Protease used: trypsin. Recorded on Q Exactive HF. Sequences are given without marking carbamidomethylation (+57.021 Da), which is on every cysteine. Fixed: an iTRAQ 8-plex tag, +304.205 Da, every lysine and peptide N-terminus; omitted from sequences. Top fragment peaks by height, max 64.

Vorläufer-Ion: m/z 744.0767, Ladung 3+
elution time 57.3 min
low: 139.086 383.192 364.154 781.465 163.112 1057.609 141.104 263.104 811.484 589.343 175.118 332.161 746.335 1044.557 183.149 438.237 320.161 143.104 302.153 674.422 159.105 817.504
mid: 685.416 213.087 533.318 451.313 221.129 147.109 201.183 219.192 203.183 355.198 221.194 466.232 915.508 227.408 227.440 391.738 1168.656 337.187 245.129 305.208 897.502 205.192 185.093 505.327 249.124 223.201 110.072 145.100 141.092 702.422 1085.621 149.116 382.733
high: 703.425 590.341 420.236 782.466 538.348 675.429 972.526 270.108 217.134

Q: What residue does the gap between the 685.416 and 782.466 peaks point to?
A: Peak-to-peak difference 97.050; matches proline (P), residue mass 97.053.

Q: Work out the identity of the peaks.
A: 451.313 (y1 +K) | 538.348 (y2 +S) | 685.416 (y3 +F) | 782.466 (y4 +P) | 391.738 (y4(2+)) | 897.502 (y5 +D) | 1044.557 (y6 +F) | 420.236 (b1 +D) | 533.318 (b2 +I) | 590.341 (b3 +G) | 703.425 (b4 +L) | 915.508 (b6 +PN(+0.98)) | 972.526 (b7 +G) | 1085.621 (b8 +L) | 382.733 (y4-H2O(2+)) | 1168.656 (b9-H2O) | 505.327 (a2) | 675.429 (a4) | 1057.609 (a8) | 185.093 (PN(+0.98)-CO internal) | 213.087 (PN(+0.98) internal) | 217.134 (PF-CO internal) | 221.129 (TF-CO internal) | 245.129 (PF internal) | 249.124 (TF internal) | 270.108 (PN(+0.98)G internal) | 332.161 (PFS internal) | 383.192 (GLPN(+0.98) internal)

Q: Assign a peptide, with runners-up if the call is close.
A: DIGLPN(+0.98)GLTFDPFSK
Chance of being right: 98%

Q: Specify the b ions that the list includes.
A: b1, b2, b3, b4, b6, b7 and b8.

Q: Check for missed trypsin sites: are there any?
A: The peptide contains none.

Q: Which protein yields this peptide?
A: Nidogen-2 (A0A8C2NTB4), residues 1301 to 1315 (shared; other genes: 8).

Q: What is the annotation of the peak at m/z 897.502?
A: The peak at m/z 897.502 is y5: the last 5 residues (DPFSK), charge 1+.